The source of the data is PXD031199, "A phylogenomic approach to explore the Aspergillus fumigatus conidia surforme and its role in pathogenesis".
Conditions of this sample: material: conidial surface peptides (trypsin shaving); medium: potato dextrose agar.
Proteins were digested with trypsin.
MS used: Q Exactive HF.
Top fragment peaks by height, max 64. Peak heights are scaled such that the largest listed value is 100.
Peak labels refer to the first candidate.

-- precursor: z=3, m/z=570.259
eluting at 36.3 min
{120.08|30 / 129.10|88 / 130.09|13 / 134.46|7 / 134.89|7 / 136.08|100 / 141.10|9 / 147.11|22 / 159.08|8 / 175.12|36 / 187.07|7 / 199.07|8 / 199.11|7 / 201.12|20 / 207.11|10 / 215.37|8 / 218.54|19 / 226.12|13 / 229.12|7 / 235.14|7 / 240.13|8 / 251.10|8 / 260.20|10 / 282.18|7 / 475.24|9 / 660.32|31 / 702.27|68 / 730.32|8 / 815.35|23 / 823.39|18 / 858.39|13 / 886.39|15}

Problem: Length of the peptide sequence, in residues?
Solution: The peptide is 14 residues long.

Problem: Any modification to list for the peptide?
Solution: Yes, it is modified: acetylation on the N-terminus.

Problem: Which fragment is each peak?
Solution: y1 +R (175.12); y3 +YH (475.24); y5 +GQ (660.32); y6 +Y (823.39); b2 +(ac)-SG (187.07); b6 (702.27); b7 +L (815.35); b8 +A (886.39); a2 (159.08); int(DL-CO) (201.12); int(DL) (229.12); immonium Y (136.08)

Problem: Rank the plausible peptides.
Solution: (ac)-SGREDDLAYGQYHR
Estimated confidence: 0.99